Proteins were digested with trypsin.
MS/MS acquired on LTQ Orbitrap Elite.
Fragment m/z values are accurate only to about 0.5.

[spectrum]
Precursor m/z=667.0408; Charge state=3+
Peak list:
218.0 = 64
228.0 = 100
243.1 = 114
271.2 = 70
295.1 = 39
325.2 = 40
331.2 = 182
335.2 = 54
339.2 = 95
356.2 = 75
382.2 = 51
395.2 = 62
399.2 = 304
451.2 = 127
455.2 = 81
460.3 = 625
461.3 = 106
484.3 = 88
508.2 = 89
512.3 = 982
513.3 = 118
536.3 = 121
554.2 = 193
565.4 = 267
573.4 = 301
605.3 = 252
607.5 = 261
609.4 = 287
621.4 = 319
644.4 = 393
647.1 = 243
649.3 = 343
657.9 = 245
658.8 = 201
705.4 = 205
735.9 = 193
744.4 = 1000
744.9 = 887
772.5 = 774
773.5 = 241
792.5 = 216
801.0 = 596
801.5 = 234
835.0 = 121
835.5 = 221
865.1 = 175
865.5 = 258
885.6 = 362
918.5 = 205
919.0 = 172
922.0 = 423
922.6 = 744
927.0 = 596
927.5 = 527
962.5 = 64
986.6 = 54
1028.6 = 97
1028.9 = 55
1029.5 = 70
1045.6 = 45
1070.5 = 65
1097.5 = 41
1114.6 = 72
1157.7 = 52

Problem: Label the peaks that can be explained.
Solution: 218.0 y2; 331.2 y3; 460.3 y4; 573.4 y5; 644.4 y6; 772.5 y7; 885.6 y8; 986.6 y9; 744.4 y14^2+; 801.0 y15^2+; 865.1 y16^2+; 922.0 y17^2+; 271.2 b2; 399.2 b3; 512.3 b4; 1114.6 b10; 835.0 b15^2+; 927.0 b17^2+; 382.2 b3-NH3; 605.3 b11-H2O^2+; 243.1 a2; 484.3 a4; 461.3 y4 isotope; 513.3 b4 isotope; 773.5 y7 isotope

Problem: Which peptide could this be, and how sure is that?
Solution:
#1 (+43.01)-LNQIGTLTETLQAIELAK 85%

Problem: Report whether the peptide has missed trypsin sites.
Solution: None.

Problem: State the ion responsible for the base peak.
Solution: The peak at m/z 744.4 is assigned to y14^2+, which represents the last 14 residues (GTLTETLQAIELAK), charge 2+.

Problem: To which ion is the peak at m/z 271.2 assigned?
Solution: The peak at m/z 271.2 belongs to b2, i.e. the first 2 residues (LN), charge 1+.